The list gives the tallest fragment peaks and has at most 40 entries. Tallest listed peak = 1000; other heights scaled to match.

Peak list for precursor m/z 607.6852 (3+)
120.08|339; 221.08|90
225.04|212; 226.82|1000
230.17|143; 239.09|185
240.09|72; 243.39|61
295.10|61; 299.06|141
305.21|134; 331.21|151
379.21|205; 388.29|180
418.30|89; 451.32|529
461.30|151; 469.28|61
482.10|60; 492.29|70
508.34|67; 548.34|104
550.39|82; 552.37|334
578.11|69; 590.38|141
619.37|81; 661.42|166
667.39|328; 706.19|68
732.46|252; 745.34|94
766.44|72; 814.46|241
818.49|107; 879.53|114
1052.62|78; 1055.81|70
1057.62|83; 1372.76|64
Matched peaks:
120.08: imm(F)
305.21: whole tag
331.21: b3++
451.32: y1+
552.37: y2+
619.37: internal-K(+304.21)DA
661.42: b3+
667.39: y3+
732.46: b4+
766.44: internal-K(+304.21)DAF
814.46: y4+
879.53: b5+
Likeliest peptide: LK(+304.21)DAFQFDTK(+304.21)
Confidence in the match: 99%
Mods: a TMTpro tag on K2 and a TMTpro tag on K10; Molecular formula: C72[13C]14H135N15[15N]4O23; Theoretical neutral mass: 1820.0329 Da; Mass error: +0.5 ppm; Share of listed intensity explained: 42%; Source protein: D-alanine--D-alanine ligase (ddl, Q6MQ94); Residues: 206-215; Measured neutral mass: 1820.034 Da; Stretches of unproven order: L1-D3

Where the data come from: Protein cleavage by trypsin. Run on Orbitrap Fusion Lumos.